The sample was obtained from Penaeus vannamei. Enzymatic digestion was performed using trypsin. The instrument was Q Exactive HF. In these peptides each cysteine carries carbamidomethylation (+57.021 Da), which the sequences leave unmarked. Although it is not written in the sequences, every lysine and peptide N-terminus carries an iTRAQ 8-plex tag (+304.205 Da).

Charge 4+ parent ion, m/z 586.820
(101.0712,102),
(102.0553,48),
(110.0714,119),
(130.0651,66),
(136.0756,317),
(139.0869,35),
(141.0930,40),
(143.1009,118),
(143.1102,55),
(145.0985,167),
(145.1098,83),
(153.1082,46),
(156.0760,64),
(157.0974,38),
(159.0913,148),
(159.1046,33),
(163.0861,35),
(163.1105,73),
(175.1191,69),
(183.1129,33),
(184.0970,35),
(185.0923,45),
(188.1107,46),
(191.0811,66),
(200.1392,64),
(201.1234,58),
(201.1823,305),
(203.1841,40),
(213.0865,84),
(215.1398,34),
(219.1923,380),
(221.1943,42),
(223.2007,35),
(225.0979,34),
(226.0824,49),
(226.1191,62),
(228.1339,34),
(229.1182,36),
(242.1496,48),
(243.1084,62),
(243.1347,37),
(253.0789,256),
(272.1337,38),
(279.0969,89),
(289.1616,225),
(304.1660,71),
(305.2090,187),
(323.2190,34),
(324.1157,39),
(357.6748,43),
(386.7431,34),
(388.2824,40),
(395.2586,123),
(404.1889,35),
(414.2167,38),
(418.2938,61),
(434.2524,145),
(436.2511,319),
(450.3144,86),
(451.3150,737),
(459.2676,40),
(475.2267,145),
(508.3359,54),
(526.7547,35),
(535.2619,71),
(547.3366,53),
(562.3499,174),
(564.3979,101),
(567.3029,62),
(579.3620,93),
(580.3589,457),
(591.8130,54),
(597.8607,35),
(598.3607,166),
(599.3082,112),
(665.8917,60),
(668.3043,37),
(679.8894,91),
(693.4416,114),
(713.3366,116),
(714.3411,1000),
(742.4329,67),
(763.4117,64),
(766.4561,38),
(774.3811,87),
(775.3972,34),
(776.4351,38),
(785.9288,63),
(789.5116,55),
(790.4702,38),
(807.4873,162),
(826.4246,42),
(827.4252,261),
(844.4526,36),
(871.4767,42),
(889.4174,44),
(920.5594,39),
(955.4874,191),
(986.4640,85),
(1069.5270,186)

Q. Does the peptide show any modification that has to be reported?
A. No, none.

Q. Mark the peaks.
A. 102.0553: immonium E, 136.0756: immonium Y, 159.0913: immonium W, 175.1191: y1, 272.1337: y2-NH3, 289.1616: y2, 305.2090: tag ion, 404.1889: y3, 434.2524: b1, 475.2267: y4, 547.3366: b2, 598.3607: b5²⁺, 679.8894: b6²⁺, 763.4117: b4, 774.3811: y6, 785.9288: b8²⁺, 889.4174: y7, 986.4640: y8

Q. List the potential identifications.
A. EITDKYPDWLADNR (good, 90%)

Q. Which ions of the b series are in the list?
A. b1, b2, b4, b5, b6 and b8.

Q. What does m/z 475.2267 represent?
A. What appears at m/z 475.2267 is y4, namely the last 4 residues (ADNR), charge 1+.

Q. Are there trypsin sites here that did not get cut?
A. 1, namely after K5.